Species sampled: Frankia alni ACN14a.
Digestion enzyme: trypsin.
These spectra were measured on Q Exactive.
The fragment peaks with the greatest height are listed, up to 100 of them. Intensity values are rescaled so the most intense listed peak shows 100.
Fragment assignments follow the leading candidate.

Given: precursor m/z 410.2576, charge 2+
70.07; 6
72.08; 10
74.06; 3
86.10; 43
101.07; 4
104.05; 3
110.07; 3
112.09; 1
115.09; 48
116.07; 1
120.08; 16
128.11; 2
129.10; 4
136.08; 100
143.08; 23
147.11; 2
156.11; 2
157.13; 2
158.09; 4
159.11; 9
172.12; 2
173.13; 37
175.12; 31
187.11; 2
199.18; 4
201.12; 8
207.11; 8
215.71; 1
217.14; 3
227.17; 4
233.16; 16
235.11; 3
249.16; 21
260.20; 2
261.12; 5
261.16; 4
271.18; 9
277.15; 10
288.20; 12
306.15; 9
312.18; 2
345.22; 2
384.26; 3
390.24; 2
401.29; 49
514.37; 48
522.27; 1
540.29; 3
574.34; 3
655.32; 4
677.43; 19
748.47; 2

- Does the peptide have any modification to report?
  Negative.

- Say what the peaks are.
  y1 at 175.12, y2 at 288.20, y3 at 401.29, y4 at 514.37, y5 at 677.43, y6 at 748.47, b2 at 143.08, b3 at 306.15, y1-NH3 at 158.09, y2-NH3 at 271.18, y3-NH3 at 384.26, a2 at 115.09, internal-LI-CO at 199.18, internal-AY-CO at 207.11, internal-LI at 227.17, internal-AY at 235.11, internal-YL-CO at 249.16, internal-YL at 277.15, internal-YLI at 390.24, L/I immonium at 86.10, R-NH3 immonium at 112.09, Y immonium at 136.08

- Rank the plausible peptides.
  AAYLILR
ID confidence: 99%

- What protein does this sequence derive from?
  Enoyl-CoA hydratase (FRAAL4379, Q0RHK5), residues 430 to 436.

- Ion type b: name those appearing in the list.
  b2 and b3.